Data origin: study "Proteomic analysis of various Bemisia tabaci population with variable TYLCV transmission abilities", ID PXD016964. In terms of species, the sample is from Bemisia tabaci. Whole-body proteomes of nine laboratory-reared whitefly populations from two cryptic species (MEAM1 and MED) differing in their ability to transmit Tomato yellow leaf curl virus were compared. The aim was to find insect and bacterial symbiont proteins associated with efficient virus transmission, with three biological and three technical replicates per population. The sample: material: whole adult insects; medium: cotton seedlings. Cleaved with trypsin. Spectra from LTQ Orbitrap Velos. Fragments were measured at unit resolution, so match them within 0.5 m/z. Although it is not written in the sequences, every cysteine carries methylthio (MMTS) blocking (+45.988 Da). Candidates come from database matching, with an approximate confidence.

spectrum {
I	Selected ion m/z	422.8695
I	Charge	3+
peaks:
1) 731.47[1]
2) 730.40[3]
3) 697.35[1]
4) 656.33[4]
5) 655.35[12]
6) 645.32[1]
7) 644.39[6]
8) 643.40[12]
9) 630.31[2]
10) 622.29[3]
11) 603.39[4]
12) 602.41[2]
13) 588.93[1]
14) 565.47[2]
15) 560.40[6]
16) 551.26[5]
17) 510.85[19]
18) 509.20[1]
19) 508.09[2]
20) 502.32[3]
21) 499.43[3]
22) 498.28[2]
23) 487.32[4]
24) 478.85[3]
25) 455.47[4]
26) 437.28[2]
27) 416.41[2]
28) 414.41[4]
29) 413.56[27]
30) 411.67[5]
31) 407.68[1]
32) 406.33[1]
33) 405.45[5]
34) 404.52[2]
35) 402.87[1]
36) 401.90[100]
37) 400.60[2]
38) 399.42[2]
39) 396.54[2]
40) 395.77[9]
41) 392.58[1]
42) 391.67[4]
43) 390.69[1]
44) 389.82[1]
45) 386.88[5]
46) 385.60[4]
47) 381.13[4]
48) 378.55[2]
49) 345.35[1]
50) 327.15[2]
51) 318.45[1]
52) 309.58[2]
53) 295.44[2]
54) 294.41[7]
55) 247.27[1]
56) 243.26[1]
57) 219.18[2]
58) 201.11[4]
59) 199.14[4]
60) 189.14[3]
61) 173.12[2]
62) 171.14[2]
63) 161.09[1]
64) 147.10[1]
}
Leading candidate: M[+15.9949]VNHFAQEFK
Probability: 99%
Calculated monoisotopic mass: 1265.5863 Da
Mass error: +0.3 ppm
Bonds covered: 5 of 9
Organism: Bemisia tabaci
Neutral mass: 1265.587 Da
Stretches of unproven order: N3-F5, Q7-E8, F9-K10
Identified fragments: 219.18 is a2, 413.56 is b7-H2O++, 487.32 is b8++, 510.85 is y8++, 551.26 is y4, 560.40 is y9++, 622.29 is y5